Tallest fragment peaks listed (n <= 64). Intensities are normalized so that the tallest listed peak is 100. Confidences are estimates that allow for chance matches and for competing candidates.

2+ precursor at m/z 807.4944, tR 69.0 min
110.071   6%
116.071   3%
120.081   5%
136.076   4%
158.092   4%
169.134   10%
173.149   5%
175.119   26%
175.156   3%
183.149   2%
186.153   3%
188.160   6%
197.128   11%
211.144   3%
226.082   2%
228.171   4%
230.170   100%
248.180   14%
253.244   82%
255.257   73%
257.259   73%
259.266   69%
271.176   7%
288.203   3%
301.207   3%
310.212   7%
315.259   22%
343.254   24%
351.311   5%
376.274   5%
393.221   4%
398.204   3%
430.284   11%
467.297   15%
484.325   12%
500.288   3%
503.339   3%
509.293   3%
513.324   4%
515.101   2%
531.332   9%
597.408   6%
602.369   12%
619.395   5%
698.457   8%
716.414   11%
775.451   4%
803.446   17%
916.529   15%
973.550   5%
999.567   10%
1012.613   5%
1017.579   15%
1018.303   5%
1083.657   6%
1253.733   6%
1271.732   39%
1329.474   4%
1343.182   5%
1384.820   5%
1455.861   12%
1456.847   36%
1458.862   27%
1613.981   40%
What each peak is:
m/z 175.119: y1
m/z 288.203: y2
m/z 484.325: y4
m/z 597.408: y5
m/z 698.457: y6
m/z 1012.613: y9
m/z 1083.657: y10
m/z 1271.732: y12
m/z 343.254: b1
m/z 430.284: b2
m/z 531.332: b3
m/z 602.369: b4
m/z 716.414: b5
m/z 803.446: b6
m/z 916.529: b7
m/z 1017.579: b8
m/z 158.092: y1-NH3
m/z 271.176: y2-NH3
m/z 467.297: y4-NH3
m/z 513.324: b3-H2O
m/z 999.567: b8-H2O
m/z 315.259: a1
m/z 503.339: a3
m/z 775.451: a6
m/z 1613.981: prec
m/z 310.212: internal-LPV
m/z 230.170: whole tag
Leading candidate: (tmt)-ISTANSLTLPVLR (secure, 99%)
Mods: a TMT 6/10/11-plex tag on the N-terminus | Error: +1.7 ppm | Explained intensity: 46% | Bond coverage: 11 of 12

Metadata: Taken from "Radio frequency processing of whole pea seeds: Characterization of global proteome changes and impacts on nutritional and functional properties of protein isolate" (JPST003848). The biological material was derived from Lathyrus oleraceus subsp. oleraceus. The protease here was trypsin. The instrument was Q Exactive.